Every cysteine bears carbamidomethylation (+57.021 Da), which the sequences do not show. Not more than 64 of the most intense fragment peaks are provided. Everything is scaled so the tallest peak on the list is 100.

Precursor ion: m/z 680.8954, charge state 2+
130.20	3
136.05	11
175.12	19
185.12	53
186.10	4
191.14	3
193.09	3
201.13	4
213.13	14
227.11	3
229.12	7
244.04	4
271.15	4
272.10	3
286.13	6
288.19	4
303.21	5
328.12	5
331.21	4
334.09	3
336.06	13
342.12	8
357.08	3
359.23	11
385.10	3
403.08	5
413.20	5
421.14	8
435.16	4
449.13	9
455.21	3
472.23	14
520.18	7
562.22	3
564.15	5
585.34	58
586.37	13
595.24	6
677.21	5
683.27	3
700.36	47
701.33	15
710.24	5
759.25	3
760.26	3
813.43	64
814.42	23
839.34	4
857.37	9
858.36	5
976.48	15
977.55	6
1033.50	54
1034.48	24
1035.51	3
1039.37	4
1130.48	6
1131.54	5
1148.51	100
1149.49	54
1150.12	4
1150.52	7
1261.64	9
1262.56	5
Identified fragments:
136.05,imm Y
175.12,y1
185.12,a2
213.13,b2
271.15,y2-NH3
288.19,y2
328.12,b3
342.12,y3-NH3
357.08,a4
359.23,y3
385.10,b4
455.21,y4-NH3
472.23,y4
520.18,a5
585.34,y5
586.37,y5 13C
683.27,y6-NH3
700.36,y6
701.33,y6 13C
813.43,y7
814.42,y7 13C
976.48,y8
977.55,y8 13C
1033.50,y9
1034.48,y9 13C
1130.48,y10-H2O
1148.51,y10
1149.49,y10 13C
1261.64,y11
1262.56,y11 13C
Best hit: VLDGYLDILAIR
Conf.: firm
Modified residues: none
Chemical formula: C63H105N15O18
Theoretical neutral mass: 1359.7762 Da
Error: +0.0 ppm
Matched intensity: 80%
Source protein: Ornithine carbamoyltransferase (Tery_1323, Q116D0)
Organism: Trichodesmium erythraeum
Measured neutral mass: 1359.776 Da

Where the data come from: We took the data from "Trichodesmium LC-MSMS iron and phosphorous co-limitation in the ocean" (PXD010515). The material is from Trichodesmium erythraeum IMS101. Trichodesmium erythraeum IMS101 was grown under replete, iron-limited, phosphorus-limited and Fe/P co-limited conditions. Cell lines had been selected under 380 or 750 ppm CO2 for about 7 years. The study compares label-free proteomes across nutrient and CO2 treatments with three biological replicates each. The sample: strain: IMS101. The digestion used trypsin. Acquisition instrument: Orbitrap Fusion. Low-resolution MS/MS; allow 0.5 m/z on fragment masses.